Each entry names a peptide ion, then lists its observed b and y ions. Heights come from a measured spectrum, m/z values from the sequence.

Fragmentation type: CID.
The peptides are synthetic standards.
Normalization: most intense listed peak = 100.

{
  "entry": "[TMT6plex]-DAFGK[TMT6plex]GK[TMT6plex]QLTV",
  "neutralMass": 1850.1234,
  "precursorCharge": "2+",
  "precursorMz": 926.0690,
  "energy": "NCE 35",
  "msms": {"345.197": [6, "b1"], "416.234": [3, "b2"], "563.303": [3, "b3"], "616.411": [1, "y7++"], "644.921": [8, "y8++"], "696.434": [9, "b7++"], "718.456": [4, "y9++"], "753.974": [100, "y10++"], "760.464": [29, "b8++"], "817.534": [36, "y5"], "867.529": [27, "b10++"], "874.556": [8, "y6"], "977.582": [6, "b5"], "1034.604": [2, "b6"], "1231.814": [1, "y7"], "1288.835": [6, "y8"], "1435.904": [3, "y9"], "1506.941": [7, "y10"]}
}

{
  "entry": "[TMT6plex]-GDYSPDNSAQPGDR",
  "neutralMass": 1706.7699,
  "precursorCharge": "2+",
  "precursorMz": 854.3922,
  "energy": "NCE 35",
  "msms": {"287.192": [7, "b1"], "347.167": [1, "y3"], "365.678": [2, "y7++"], "402.219": [100, "b2"], "444.220": [31, "y4"], "565.282": [27, "b3"], "572.279": [6, "y5"], "643.316": [7, "y6"], "652.314": [55, "b4"], "653.787": [4, "y12++"], "730.348": [11, "y7"], "749.367": [3, "b5"], "844.391": [97, "y8"], "864.394": [99, "b6"], "959.418": [5, "y9"], "978.437": [12, "b7"], "1056.470": [48, "y10"], "1065.469": [7, "b8"], "1136.506": [11, "b9"], "1143.503": [21, "y11"], "1264.564": [57, "b10"], "1306.566": [53, "y12"], "1421.593": [4, "y13"], "1533.666": [25, "b13"]}
}

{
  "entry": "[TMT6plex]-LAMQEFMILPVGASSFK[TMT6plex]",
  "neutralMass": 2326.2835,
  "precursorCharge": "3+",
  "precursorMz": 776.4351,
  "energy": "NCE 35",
  "msms": {"523.344": [100, "y2"], "610.376": [50, "y3"], "1021.588": [100, "y8"], "1306.710": [100, "b9"]}
}

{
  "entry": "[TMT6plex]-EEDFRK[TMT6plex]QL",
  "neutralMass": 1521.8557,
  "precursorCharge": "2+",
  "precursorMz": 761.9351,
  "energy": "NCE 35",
  "msms": {"359.213": [8, "b1"], "460.798": [34, "y5++"], "488.255": [11, "b2"], "518.311": [8, "y6++"], "582.832": [15, "y7++"], "603.282": [100, "b3"], "617.418": [13, "y3"], "632.359": [11, "b6++"], "696.388": [47, "b7++"], "750.351": [2, "b4"], "773.519": [3, "y4"], "906.452": [7, "b5"], "920.588": [96, "y5"], "1035.615": [10, "y6"], "1164.657": [5, "y7"]}
}

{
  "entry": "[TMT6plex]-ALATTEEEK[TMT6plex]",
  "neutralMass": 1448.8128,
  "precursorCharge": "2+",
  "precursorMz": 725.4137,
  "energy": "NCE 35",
  "msms": {"301.207": [60, "b1"], "376.276": [92, "y1"], "382.205": [2, "y4++"], "414.291": [83, "b2"], "432.729": [15, "y5++"], "483.253": [2, "y6++"], "485.328": [81, "b3"], "505.318": [72, "y2"], "518.772": [15, "y7++"], "586.376": [100, "b4"], "634.361": [89, "y3"], "687.424": [53, "b5"], "763.404": [38, "y4"], "816.466": [53, "b6"], "864.451": [70, "y5"], "945.509": [45, "b7"], "965.499": [96, "y6"], "1036.536": [72, "y7"], "1074.552": [55, "b8"], "1149.620": [60, "y8"]}
}

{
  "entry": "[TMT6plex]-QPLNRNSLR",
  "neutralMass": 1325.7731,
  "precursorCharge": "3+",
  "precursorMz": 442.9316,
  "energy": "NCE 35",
  "msms": {"175.119": [34, "y1"], "288.203": [5, "y2"], "323.193": [5, "y5++"], "358.229": [79, "b1"], "375.235": [11, "y3"], "380.215": [2, "y6++"], "419.758": [18, "b5++"], "455.282": [5, "b2"], "476.780": [20, "b6++"], "485.283": [27, "y8++"], "489.278": [23, "y4"], "520.296": [60, "b7++"], "568.366": [26, "b3"], "576.838": [100, "b8++"], "682.409": [9, "b4"], "952.553": [4, "b6"]}
}

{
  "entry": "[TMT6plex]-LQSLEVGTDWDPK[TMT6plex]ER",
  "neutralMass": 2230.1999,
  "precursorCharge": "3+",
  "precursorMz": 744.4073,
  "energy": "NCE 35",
  "msms": {"343.254": [4, "b1"], "379.740": [100, "y4++"], "471.313": [4, "b2"], "530.293": [47, "y6++"], "558.345": [4, "b3"], "587.806": [1, "y7++"], "638.330": [2, "y8++"], "666.841": [3, "y9++"], "671.429": [5, "b4"], "716.375": [17, "y10++"], "758.472": [18, "y4"], "780.896": [2, "y11++"], "800.472": [19, "b5"], "837.438": [2, "y12++"], "873.499": [2, "y5"], "880.954": [3, "y13++"], "899.540": [9, "b6"], "944.984": [5, "y14++"], "956.561": [3, "b7"], "964.530": [2, "b13++"], "1029.051": [9, "b14++"], "1057.609": [2, "b8"], "1059.578": [3, "y6"], "1172.636": [24, "b9"], "1174.605": [6, "y7"], "1332.675": [2, "y9"], "1473.742": [26, "b11"]}
}

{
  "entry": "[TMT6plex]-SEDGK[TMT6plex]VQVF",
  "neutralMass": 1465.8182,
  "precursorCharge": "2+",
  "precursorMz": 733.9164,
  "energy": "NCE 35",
  "msms": {"317.202": [4, "b1"], "446.245": [9, "b2"], "488.279": [10, "b5++"], "537.813": [20, "b6++"], "561.272": [86, "b3"], "575.819": [3, "y8++"], "601.843": [100, "b7++"], "618.293": [2, "b4"], "651.377": [73, "b8++"], "849.540": [2, "y5"], "906.561": [80, "y6"], "975.551": [4, "b5"], "1021.588": [9, "y7"], "1074.620": [4, "b6"], "1150.631": [4, "y8"]}
}

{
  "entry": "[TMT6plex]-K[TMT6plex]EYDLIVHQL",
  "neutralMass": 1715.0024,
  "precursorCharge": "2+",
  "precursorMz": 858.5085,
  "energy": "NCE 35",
  "msms": {"260.160": [2, "y2"], "361.732": [5, "y6++"], "397.219": [26, "y3"], "496.288": [10, "y4"], "554.326": [16, "b5++"], "587.428": [4, "b1"], "609.372": [4, "y5"], "610.868": [44, "b6++"], "660.402": [94, "b7++"], "716.471": [8, "b2"], "722.456": [20, "y6"], "728.932": [84, "b8++"], "792.961": [100, "b9++"], "837.483": [4, "y7"], "879.534": [4, "b3"], "994.561": [46, "b4"], "1000.546": [4, "y8"], "1107.645": [16, "b5"], "1129.589": [1, "y9"], "1220.729": [48, "b6"], "1319.797": [92, "b7"], "1456.856": [6, "b8"]}
}

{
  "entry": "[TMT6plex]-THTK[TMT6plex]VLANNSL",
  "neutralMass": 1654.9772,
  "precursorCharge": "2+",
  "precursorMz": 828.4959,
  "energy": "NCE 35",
  "msms": {"331.218": [10, "b1"], "333.177": [1, "y3"], "447.220": [1, "y4"], "468.277": [8, "b2"], "513.329": [57, "b5++"], "518.257": [2, "y5"], "569.324": [10, "b3"], "569.871": [100, "b6++"], "605.390": [69, "b7++"], "631.341": [4, "y6"], "662.411": [78, "b8++"], "663.391": [11, "y10++"], "719.433": [78, "b9++"], "730.409": [3, "y7"], "762.949": [85, "b10++"], "926.582": [14, "b4"], "1025.651": [20, "b5"], "1087.667": [11, "y8"], "1138.735": [18, "b6"], "1188.715": [14, "y9"], "1209.772": [11, "b7"], "1323.815": [3, "b8"], "1325.774": [14, "y10"]}
}

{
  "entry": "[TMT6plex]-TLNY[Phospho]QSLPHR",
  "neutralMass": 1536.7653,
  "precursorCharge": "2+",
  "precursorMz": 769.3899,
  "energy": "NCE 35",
  "msms": {"331.218": [3, "b1"], "409.231": [18, "y3"], "444.302": [2, "b2"], "522.315": [3, "y4"], "558.345": [2, "b3"], "609.347": [3, "y5"], "682.334": [4, "b9++"], "737.405": [100, "y6"], "801.375": [2, "b4"], "929.433": [3, "b5"], "980.435": [2, "y7"], "1016.465": [3, "b6"], "1094.478": [6, "y8"], "1129.549": [12, "b7"], "1207.562": [5, "y9"], "1363.661": [8, "b9"]}
}

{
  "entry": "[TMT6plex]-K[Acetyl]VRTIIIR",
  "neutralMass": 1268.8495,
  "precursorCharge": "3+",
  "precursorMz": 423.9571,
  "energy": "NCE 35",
  "msms": {"175.119": [29, "y1"], "201.147": [5, "y3++"], "250.176": [2, "b2++"], "288.203": [9, "y2"], "328.226": [21, "b3++"], "378.750": [6, "b4++"], "386.264": [5, "y6++"], "400.276": [13, "b1"], "401.287": [26, "y3"], "435.292": [22, "b5++"], "491.834": [100, "b6++"], "499.344": [8, "b2"], "514.371": [20, "y4"], "548.376": [87, "b7++"], "615.419": [12, "y5"], "870.588": [2, "y7"], "982.661": [6, "b6"]}
}

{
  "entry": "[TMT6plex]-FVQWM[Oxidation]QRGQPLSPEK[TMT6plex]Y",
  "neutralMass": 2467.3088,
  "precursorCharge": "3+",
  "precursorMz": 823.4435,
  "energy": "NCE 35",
  "msms": {"377.239": [25, "b1"], "476.307": [25, "b2"], "539.339": [25, "y2"], "604.366": [38, "b3"], "611.324": [12, "b7++"], "639.834": [12, "b8++"], "702.396": [62, "y10++"], "703.864": [50, "b9++"], "752.390": [38, "b10++"], "765.434": [75, "y4"], "766.425": [50, "y11++"], "790.445": [25, "b4"], "808.932": [38, "b11++"], "852.466": [62, "y5"], "900.974": [12, "b13++"], "937.480": [12, "b5"], "965.551": [100, "y6"], "997.012": [12, "y14++"], "1046.546": [50, "y15++"], "1062.603": [50, "y7"], "1065.539": [12, "b6"]}
}